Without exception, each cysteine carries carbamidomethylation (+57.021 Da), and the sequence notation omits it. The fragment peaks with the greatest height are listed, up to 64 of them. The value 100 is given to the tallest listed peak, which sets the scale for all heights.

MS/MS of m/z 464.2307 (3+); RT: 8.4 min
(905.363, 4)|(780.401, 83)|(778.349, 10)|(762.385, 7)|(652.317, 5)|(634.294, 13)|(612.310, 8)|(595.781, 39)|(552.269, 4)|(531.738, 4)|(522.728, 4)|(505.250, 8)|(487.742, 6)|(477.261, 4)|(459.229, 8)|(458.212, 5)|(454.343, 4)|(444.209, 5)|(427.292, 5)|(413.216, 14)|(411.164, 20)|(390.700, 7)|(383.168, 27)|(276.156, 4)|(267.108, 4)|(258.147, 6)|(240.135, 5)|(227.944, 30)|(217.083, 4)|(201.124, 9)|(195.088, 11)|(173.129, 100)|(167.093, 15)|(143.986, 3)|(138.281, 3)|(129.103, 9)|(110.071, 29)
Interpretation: SLSEGHPAAQHEK (prob. 0.99)
Modified residues: none | Formula: C58H91N19O21 | Matched intensity: 79% | Observed mass: 1389.670 Da
Peak assignments: 110.071 -> imm. H; 129.103 -> y(1)-H2O; 167.093 -> GH-CO internal; 173.129 -> a(2); 195.088 -> GH internal; 201.124 -> b(2); 217.083 -> SE internal; 240.135 -> PAA internal; 258.147 -> y(2)-H2O; 267.108 -> HE internal; 276.156 -> y(2); 390.700 -> y(7)++; 411.164 -> SEGH internal; 413.216 -> y(3); 459.229 -> y(8)++; 487.742 -> y(9)++; 505.250 -> PAAQH internal; 552.269 -> y(10)++; 595.781 -> y(11)++; 612.310 -> y(5); 634.294 -> PAAQHE internal; 652.317 -> y(12)++; 762.385 -> y(7)-H2O; 780.401 -> y(7)

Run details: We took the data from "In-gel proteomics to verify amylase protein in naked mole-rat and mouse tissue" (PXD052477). Organisms in this study: Mus musculus and Heterocephalus glaber. Recorded for this sample: extract: in-gel tryptic digest. The peptides come from proteins digested with trypsin. The instrument was Orbitrap Exploris 480, and the fragmentation method was HCD.